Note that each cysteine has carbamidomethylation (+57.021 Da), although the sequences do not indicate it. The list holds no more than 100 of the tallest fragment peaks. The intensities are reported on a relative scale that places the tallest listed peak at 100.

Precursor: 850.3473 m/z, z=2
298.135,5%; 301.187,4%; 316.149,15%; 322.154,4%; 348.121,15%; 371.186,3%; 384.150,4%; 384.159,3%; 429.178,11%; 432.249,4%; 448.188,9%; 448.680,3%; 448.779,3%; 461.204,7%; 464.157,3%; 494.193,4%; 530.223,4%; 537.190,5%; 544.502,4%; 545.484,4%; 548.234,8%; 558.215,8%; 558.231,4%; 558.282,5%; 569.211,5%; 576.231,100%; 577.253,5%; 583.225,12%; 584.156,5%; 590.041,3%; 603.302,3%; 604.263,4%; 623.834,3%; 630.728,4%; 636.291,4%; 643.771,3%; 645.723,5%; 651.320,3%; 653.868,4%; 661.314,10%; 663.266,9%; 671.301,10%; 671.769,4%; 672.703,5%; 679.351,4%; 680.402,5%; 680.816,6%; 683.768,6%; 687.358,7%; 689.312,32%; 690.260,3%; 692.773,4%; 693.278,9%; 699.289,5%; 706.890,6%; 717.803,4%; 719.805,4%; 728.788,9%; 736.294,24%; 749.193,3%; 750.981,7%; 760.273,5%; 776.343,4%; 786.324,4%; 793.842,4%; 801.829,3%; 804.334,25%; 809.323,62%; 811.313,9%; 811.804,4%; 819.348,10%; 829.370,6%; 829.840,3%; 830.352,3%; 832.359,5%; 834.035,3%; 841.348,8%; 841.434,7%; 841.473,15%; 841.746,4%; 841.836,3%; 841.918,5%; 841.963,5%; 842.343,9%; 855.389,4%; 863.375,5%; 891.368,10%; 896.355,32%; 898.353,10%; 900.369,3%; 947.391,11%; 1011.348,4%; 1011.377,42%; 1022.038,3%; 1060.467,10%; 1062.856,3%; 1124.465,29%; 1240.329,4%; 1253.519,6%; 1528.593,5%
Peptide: DISMEIDSPENM[Oxidation]M[Oxidation]R (very strong)
Mods: oxidation on M12 and oxidation on M13
Elemental formula: C66H110N18O28S3
Calculated mass: 1698.6899 Da
Error: -5.8 ppm
Bond coverage: 9 of 13
Source protein: Coiled-coil domain-containing protein 6 (CCDC6, Q16204)
Position in protein: 247-260
Observed mass: 1698.680 Da
Residues whose order the peaks leave open: D1-I2, P9-E10, N11-M12, M13-R14
Labelled peaks:
298.135 → b3-H2O
316.149 → b3
322.154 → y2
348.121 → SME internal
429.178 → b4-H2O
448.680 → y7++
461.204 → ISME internal
548.234 → a5
558.215 → b5-H2O
576.231 → b5
583.225 → y4
661.314 → a6
671.301 → b6-H2O
683.768 → y11-H2O++
689.312 → b6
692.773 → y11++
736.294 → y12++
776.343 → a7
786.324 → b7-H2O
804.334 → b7
809.323 → y6
832.359 → y7-CH4SO
841.348 → precursor-H2O++
841.836 → precursor-NH3++
863.375 → a8
891.368 → b8
896.355 → y7
1011.377 → y8
1060.467 → y9-CH4SO
1124.465 → y9
1253.519 → y10

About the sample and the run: Derived from Homo sapiens. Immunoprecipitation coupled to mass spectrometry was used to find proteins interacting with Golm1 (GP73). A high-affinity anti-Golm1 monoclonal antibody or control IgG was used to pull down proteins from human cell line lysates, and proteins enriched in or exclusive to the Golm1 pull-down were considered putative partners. Conditions of this sample: strain: HIEC-6; treatment: anti-Golm1 (GP73) antibody pull-down; extract: immunoprecipitation. Protease: trypsin. Measurements were performed with Bruker Daltonics timsTOF series as the instrument.